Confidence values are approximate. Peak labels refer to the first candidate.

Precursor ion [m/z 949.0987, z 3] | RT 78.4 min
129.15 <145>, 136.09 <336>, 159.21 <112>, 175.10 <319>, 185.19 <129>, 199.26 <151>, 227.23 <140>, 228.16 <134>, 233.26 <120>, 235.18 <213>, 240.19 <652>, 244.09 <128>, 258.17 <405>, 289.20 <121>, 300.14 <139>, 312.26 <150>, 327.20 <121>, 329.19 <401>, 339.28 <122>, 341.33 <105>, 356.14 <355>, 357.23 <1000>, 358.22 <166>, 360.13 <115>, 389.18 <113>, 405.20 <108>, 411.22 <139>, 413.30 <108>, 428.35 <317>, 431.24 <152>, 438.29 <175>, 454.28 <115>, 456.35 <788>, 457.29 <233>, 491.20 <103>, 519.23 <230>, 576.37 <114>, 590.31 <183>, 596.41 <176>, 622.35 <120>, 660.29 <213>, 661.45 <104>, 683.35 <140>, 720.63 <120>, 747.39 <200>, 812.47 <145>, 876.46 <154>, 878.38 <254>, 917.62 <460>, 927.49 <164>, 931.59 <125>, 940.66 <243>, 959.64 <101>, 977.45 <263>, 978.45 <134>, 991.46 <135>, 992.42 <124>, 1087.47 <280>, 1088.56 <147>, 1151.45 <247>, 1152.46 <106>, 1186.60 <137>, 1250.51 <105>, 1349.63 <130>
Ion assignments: 175.10 [y1], 456.35 [y4], 660.29 [y6], 747.39 [y7], 876.46 [y8], 991.46 [y9], 1151.45 [y10], 576.37 [y10(2+)], 1250.51 [y11], 258.17 [b3], 357.23 [b4], 240.19 [b3-18], 339.28 [b4-18], 329.19 [a4], 438.29 [b5-18 or y4-18], 1186.60 [b21-18(2+) or y20-18(2+)], 136.09 [Imm-Y], 358.22 [b4+i], 457.29 [y4+i], 661.45 [y6+i], 1152.46 [y10+i]
Putative peptide: GSLVVPEEYAC[Carbamidomethyl]QVYVC[Carbamidomethyl]DESGM[Oxidation]PALR (0.90)
Modifications: carbamidomethylation on C11, carbamidomethylation on C16 and oxidation on M21 | Monoisotopic mass: 2844.2769 Da | Precursor error: -0.9 ppm | Backbone bonds with an ion: 10 of 24 | Observed mass: 2844.274 Da | Order not fixed by the main ion series: G1-L3, V5-Y14, G20-M21, P22-L24

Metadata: Recorded for this sample: organism: Salmonella enterica serovar Typhimurium; material: cells; medium: M9CA medium with glucose. The proteins underwent trypsin digestion. The experiment used Orbitrap Fusion Lumos as its mass spectrometer. Fragment masses are of low resolution, good to about 0.5 m/z.